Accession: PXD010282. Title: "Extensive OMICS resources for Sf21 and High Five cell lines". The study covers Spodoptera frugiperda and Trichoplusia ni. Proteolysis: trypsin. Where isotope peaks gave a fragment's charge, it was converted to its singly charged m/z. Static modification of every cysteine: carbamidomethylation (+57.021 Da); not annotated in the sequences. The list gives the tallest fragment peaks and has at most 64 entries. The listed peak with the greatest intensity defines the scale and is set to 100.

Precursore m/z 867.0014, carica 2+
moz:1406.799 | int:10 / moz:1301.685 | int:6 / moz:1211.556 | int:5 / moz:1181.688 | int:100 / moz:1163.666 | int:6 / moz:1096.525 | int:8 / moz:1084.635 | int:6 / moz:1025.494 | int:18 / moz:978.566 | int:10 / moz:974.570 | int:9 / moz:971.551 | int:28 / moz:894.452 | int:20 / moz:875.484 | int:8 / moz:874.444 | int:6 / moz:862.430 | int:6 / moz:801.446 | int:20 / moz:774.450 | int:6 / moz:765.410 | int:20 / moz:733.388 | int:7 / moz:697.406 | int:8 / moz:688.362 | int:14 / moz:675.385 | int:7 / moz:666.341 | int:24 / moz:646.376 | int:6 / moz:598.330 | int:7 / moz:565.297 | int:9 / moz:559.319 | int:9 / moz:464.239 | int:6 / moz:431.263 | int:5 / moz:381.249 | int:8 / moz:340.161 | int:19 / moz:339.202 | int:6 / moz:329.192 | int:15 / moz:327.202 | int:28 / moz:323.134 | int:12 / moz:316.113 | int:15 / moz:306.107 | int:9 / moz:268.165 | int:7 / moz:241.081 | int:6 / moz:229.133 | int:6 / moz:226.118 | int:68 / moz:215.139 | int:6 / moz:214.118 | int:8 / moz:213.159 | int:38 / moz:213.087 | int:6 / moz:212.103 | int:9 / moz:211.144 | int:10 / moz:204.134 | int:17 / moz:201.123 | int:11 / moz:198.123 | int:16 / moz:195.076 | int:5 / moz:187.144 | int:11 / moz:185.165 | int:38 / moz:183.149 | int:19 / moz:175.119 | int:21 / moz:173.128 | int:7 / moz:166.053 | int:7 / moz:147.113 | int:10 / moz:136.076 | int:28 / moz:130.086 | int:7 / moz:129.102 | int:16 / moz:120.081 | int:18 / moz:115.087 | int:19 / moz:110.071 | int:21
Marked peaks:
ion	m/z
y1 +K	147.113
y2 +G	204.134
y4 +NI	431.263
y5 +Q	559.319
y6 +E	688.362
y7 +L	801.446
y9 +GI	971.551
y10 +I	1084.635
y11 +P	1181.688
y13 +PQ	1406.799
b2 +IV	213.159
b3 +N	327.202
y1-H2O	129.102
y1-NH3	130.086
y12-H2O²⁺	646.376
a2	185.165
internal PIG	268.165
internal QPI	339.202
internal NPQ	340.161
internal PIGI	381.249
Leading candidate: IVNPQPIGILEQNIGK
Conf.: almost certain
Modifications: none
Calculated mass: 1731.9883 Da
Precursor mass error: -0.0 ppm
Intensity explained: 42%
Cleavages seen: 11 of 15
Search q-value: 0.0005
Observed mass: 1731.988 Da
Order taken from the database: I1-V2, P4-Q5, G8-I9, N13-I14